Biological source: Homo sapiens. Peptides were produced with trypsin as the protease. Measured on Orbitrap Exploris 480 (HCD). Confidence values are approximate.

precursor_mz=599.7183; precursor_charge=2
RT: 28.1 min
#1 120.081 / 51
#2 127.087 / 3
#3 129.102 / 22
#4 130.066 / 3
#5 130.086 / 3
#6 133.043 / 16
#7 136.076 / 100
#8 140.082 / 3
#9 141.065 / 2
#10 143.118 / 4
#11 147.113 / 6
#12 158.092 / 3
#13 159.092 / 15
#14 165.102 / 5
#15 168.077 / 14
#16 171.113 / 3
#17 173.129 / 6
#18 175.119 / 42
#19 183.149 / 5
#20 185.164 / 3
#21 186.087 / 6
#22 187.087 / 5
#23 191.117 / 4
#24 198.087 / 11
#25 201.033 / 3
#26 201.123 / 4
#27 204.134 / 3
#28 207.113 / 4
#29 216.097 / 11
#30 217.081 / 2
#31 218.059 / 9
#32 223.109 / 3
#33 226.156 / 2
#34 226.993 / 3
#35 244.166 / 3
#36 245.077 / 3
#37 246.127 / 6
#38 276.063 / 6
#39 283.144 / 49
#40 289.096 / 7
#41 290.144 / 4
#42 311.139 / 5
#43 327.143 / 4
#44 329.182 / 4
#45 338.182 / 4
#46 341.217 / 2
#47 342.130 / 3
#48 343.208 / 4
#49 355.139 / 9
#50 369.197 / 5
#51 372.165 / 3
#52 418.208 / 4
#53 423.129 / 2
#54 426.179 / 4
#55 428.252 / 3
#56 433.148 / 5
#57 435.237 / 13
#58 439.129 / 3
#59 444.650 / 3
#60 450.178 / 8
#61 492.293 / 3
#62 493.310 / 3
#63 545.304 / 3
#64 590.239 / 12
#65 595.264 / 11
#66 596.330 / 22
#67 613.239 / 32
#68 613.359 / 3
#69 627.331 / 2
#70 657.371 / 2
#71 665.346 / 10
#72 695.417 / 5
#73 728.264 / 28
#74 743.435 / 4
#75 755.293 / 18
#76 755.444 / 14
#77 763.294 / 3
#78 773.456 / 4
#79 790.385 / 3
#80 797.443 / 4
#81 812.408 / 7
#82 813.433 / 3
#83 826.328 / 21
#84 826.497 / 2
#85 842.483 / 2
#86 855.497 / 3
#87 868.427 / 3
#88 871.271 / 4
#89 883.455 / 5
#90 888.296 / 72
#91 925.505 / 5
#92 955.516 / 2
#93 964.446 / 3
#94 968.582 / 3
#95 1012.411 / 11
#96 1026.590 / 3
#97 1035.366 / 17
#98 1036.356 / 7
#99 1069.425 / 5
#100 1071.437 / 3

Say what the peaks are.
175.12 = y1; 290.14 = y2; 450.18 = y3; 613.24 = y4; 728.26 = y5; 888.30 = y6; 444.65 = y6^2; 1035.37 = y7; 311.14 = b2; 158.09 = y1-17; 433.15 = y3-17; 871.27 = y6-17; 283.14 = a2; 276.06 = int C(cam)D; 439.13 = int C(cam)DY; 120.08 = immonium F; 133.04 = immonium C(cam); 136.08 = immonium Y

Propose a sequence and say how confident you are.
YFC(cam)DYC(cam)DR (very high, 99%)

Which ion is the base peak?
The ion observed at m/z 136.076 is immonium Y. It represents the immonium ion of tyrosine.

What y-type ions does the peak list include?
y1, y2, y3, y4, y5, y6 and y7.

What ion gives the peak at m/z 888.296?
That's y6 at m/z 888.296, in other words the last 6 residues (CDYCDR), charge 1+.

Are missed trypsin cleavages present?
No, none.